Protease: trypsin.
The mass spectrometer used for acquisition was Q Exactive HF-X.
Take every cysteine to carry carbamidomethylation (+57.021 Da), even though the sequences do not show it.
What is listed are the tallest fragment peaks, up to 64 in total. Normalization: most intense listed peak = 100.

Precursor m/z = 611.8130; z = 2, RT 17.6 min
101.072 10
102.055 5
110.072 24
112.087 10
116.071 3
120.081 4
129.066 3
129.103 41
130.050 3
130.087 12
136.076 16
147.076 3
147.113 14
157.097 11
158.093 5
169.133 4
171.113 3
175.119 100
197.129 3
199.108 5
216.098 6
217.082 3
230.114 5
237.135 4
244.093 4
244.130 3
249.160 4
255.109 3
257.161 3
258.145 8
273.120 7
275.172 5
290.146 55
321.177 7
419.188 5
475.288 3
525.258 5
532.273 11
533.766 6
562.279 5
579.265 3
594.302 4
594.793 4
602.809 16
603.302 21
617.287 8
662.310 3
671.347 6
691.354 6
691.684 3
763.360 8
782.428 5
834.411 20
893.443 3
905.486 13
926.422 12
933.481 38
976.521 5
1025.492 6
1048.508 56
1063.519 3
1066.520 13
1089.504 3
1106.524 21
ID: VGSQYRLEDR, 99%
PTMs: none | Molecular formula: C51H83N17O18 | Calculated mass: 1221.6102 Da | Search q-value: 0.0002 | Precursor neutral mass: 1221.611 Da
Interpreted peaks:
y1 175.119
b9 1048.508
y2 290.146
a2 129.103
b8 933.481
precursor-NH3^2 603.302
y9-NH3 1106.524
y6-NH3 834.411
precursor-H2O^2 602.809
immonium Y 136.076
y8 1066.520
a8 905.486
y4 532.273
b2 157.097
immonium R-NH3 112.087
immonium Q 101.072
y2-NH3 273.120
y5-NH3 671.347
internal SQ 216.098
b6 691.354
y8^2 533.766
y1-NH3 158.093
y9^2 562.279
y3 419.188
immonium E 102.055
y8-NH3^2 525.258
b3 244.130